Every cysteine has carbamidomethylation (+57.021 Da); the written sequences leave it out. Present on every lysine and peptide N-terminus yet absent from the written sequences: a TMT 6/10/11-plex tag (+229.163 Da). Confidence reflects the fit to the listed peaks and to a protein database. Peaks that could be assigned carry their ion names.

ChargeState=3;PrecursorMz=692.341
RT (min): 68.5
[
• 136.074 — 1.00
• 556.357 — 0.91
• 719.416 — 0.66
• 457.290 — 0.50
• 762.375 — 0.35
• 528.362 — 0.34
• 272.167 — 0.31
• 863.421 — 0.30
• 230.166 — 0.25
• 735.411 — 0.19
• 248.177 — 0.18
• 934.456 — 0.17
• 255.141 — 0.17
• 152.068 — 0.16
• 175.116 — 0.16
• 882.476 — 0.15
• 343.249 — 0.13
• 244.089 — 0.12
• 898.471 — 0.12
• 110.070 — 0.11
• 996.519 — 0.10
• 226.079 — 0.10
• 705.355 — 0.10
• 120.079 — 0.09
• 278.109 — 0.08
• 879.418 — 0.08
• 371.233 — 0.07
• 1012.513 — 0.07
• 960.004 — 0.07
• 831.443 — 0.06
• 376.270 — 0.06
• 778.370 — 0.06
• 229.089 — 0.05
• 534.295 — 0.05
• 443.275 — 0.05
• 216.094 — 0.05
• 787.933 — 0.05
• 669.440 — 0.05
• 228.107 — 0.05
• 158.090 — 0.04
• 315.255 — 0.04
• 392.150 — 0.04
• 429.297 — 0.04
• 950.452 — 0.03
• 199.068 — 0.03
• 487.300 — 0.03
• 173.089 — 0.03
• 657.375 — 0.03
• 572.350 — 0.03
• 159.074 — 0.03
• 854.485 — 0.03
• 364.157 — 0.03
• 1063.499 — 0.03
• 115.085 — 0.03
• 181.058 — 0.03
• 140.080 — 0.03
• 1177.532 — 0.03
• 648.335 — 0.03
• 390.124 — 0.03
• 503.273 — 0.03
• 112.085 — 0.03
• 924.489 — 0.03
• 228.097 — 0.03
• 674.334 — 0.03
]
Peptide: no confident match

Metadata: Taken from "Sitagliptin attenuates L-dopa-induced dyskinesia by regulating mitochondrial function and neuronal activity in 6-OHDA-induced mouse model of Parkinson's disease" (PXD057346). In terms of species, the sample is from Mus musculus. Recorded for this sample: run type: fraction series; material: striatum; mixed conditions: vehicle + L-dopa and sitagliptin + L-dopa; fraction: fraction 03. Protease used: trypsin. Which instrument and fragmentation? Orbitrap Exploris 240 and HCD.